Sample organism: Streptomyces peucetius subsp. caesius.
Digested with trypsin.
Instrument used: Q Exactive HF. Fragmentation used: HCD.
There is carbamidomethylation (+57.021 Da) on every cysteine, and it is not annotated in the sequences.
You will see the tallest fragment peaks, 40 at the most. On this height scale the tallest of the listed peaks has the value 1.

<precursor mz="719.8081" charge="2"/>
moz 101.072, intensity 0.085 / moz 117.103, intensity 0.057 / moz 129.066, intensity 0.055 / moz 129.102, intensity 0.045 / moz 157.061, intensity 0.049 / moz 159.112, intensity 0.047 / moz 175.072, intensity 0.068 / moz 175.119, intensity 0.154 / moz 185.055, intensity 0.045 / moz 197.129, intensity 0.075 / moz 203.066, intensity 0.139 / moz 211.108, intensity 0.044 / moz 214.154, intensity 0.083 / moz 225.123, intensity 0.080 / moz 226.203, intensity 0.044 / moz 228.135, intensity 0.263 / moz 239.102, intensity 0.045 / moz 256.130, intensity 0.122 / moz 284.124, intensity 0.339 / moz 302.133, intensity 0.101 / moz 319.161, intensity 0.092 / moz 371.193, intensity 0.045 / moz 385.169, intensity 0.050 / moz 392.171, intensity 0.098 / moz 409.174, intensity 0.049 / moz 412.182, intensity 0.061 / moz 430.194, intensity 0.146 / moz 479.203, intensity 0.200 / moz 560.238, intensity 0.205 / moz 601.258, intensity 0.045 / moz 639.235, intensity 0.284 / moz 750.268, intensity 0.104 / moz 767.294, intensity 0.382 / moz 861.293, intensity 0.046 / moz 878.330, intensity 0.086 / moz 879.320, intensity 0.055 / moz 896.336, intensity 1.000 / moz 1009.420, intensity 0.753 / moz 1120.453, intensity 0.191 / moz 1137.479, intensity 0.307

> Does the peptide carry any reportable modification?
Yes, the peptide has deamidation on N1.

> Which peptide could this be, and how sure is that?
N[Deamidated]SVQIEQCSGCR [firm]

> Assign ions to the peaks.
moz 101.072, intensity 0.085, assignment Imm-Q / moz 117.103, intensity 0.057, assignment none / moz 129.066, intensity 0.055, assignment none / moz 129.102, intensity 0.045, assignment none / moz 157.061, intensity 0.049, assignment none / moz 159.112, intensity 0.047, assignment none / moz 175.072, intensity 0.068, assignment a2 / moz 175.119, intensity 0.154, assignment y1 / moz 185.055, intensity 0.045, assignment b2-H2O / moz 197.129, intensity 0.075, assignment none / moz 203.066, intensity 0.139, assignment b2 / moz 211.108, intensity 0.044, assignment none / moz 214.154, intensity 0.083, assignment none / moz 225.123, intensity 0.080, assignment none / moz 226.203, intensity 0.044, assignment none / moz 228.135, intensity 0.263, assignment int. VQ / moz 239.102, intensity 0.045, assignment none / moz 256.130, intensity 0.122, assignment none / moz 284.124, intensity 0.339, assignment b3-H2O / moz 302.133, intensity 0.101, assignment b3 / moz 319.161, intensity 0.092, assignment none / moz 371.193, intensity 0.045, assignment int. QIE / moz 385.169, intensity 0.050, assignment none / moz 392.171, intensity 0.098, assignment y3 / moz 409.174, intensity 0.049, assignment none / moz 412.182, intensity 0.061, assignment b4-H2O / moz 430.194, intensity 0.146, assignment b4 / moz 479.203, intensity 0.200, assignment y4 / moz 560.238, intensity 0.205, assignment y9-H2O(2+) / moz 601.258, intensity 0.045, assignment none / moz 639.235, intensity 0.284, assignment y5 / moz 750.268, intensity 0.104, assignment y6-NH3 / moz 767.294, intensity 0.382, assignment y6 / moz 861.293, intensity 0.046, assignment none / moz 878.330, intensity 0.086, assignment y7-H2O / moz 879.320, intensity 0.055, assignment none / moz 896.336, intensity 1.000, assignment y7 / moz 1009.420, intensity 0.753, assignment y8 / moz 1120.453, intensity 0.191, assignment y9-NH3 / moz 1137.479, intensity 0.307, assignment y9

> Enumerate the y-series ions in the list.
y1, y3, y4, y5, y6, y7, y8 and y9.